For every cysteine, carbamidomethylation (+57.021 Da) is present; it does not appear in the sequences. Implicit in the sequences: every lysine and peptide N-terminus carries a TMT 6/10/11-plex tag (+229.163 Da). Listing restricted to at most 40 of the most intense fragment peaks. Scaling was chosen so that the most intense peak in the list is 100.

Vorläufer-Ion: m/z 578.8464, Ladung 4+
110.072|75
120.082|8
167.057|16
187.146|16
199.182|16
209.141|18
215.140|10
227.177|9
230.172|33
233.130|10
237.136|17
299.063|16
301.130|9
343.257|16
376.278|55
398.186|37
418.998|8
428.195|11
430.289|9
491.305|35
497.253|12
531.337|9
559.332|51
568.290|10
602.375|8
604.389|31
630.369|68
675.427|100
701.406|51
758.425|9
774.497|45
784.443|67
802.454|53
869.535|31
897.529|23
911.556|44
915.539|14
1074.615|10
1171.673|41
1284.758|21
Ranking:
#1 ISEAATLILPYHVAIDK | firm, 99%
Modified residues: only the fixed ones
Elemental formula: C102[13C]8H180N22[15N]2O29
Calculated mass: 2311.3557 Da
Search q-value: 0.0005
Protein match: Adenylosuccinate synthetase (purA, A0A1K0JQT4)
Observed mass: 2311.356 Da
Order not shown by the fragments: none
Assigned peaks: [(110.072, "imm(H)"), (187.146, "internal-TL-CO"), (199.182, "internal-LI-CO"), (209.141, "internal-HV-CO"), (215.140, "internal-TL"), (227.177, "internal-LI"), (230.172, "intact tag"), (237.136, "internal-HV"), (301.130, "internal-YH"), (343.257, "b1+"), (376.278, "y1+"), (398.186, "internal-PYH"), (430.289, "b2+"), (491.305, "y2+"), (497.253, "internal-PYHV"), (531.337, "a3+"), (559.332, "b3+"), (568.290, "internal-PYHVA"), (602.375, "a4+"), (604.389, "y3+"), (630.369, "b4+"), (675.427, "y4+"), (701.406, "b5+"), (774.497, "y5+"), (784.443, "b6-H2O+"), (802.454, "b6+"), (897.529, "b7-H2O+"), (911.556, "y6+"), (915.539, "b7+"), (1074.615, "y7+"), (1171.673, "y8+"), (1284.758, "y9+")]

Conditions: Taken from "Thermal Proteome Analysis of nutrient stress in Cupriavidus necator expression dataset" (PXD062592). The sample comes from Cupriavidus necator H16. Experimental condition: strain: H16; material: cells. Cleavage enzyme: trypsin. The instrument in this experiment was Q Exactive. The software merged each recognised isotope cluster into one peak at charge 1.